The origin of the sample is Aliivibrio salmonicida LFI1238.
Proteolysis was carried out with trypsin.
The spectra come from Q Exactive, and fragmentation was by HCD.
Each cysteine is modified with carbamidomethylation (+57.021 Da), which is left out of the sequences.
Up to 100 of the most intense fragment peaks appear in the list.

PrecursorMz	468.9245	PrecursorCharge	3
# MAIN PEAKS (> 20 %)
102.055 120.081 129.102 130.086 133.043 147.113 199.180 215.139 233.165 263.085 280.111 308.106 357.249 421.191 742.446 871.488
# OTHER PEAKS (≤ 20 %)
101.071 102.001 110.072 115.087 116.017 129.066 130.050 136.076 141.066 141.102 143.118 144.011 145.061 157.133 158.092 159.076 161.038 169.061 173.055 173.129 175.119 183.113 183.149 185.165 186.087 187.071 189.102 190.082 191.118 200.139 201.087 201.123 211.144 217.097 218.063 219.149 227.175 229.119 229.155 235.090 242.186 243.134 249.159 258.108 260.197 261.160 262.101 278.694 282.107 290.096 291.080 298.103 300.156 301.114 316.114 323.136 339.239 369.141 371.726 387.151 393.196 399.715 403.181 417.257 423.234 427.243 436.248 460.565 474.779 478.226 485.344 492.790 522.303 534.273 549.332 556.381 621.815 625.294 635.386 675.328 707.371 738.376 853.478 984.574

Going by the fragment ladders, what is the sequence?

The precursor ion at m/z 468.9245 carries charge 3+, so its neutral mass is 1403.752 Da.

Reading the y ions from the C-terminus, with water plus a proton (19.018) as the start:
y1 147.113: +128.095 = K
y2 260.197: +113.084 = L/I
y3 357.249: +97.052 = P
y4 485.344: +128.095 = K
y5 556.381: +71.037 = A
y(n) 742.446: +186.065 = tentatively W, or A + D, or E + G, order unknown
y(n) 871.488: +129.042 = E
y(n) 984.574: +113.086 = L/I
What remains between the final y ion and the whole peptide (MH+)? 420.18 = residues left unassigned

From the N-terminus, the b series, with one proton (1.007) as its origin:
b2 308.106: +307.099 = tentatively C(+57.02) + F, order unknown
b3 421.191: +113.085 = L/I
b4 534.273: +113.082 = L/I

Putting the steps together: [307.099]LLE[186.065]AKPLK. This is not a full sequence. L stands for leucine or isoleucine, which have the same mass.

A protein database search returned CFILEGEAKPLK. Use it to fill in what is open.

Gap 307.099 -> C(+57.02)F (307.099)
Gap 186.065 -> GE (186.064)
Whole peptide: calculated 1403.748 Da, measured 1403.752.

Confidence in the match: almost certain, 99%
Ion assignments: imm. E = 102.055; imm. F = 120.081; y1-H2O = 129.102; y1-NH3 = 130.086; a1 = 133.043; y1 = 147.113; internal EG-CO = 159.076; internal EG-H2O = 169.061; internal PL-CO = 183.149; internal EG = 187.071; internal IL-CO = 199.180; internal AK = 200.139; internal EA = 201.087; internal PL = 211.144; internal LE-CO = 215.139; internal IL = 227.175; internal FI-CO = 233.165; y2-H2O = 242.186; internal LE = 243.134; internal GEA = 258.108; y2 = 260.197; internal FI = 261.160; y5++ = 278.694; a2 = 280.111; b2-H2O = 290.096; internal EGE-H2O = 298.103; internal LEG = 300.156; b2 = 308.106; internal EGE = 316.114; y3-H2O = 339.239; y3 = 357.249; y7++ = 371.726; internal EGEA = 387.151; a3 = 393.196; b3-H2O = 403.181; b3 = 421.191; y8-H2O++ = 427.243; y8++ = 436.248; y4 = 485.344; y9++ = 492.790; b4 = 534.273; y10++ = 549.332; y5 = 556.381; y7 = 742.446; y8-H2O = 853.478; y8 = 871.488; y9 = 984.574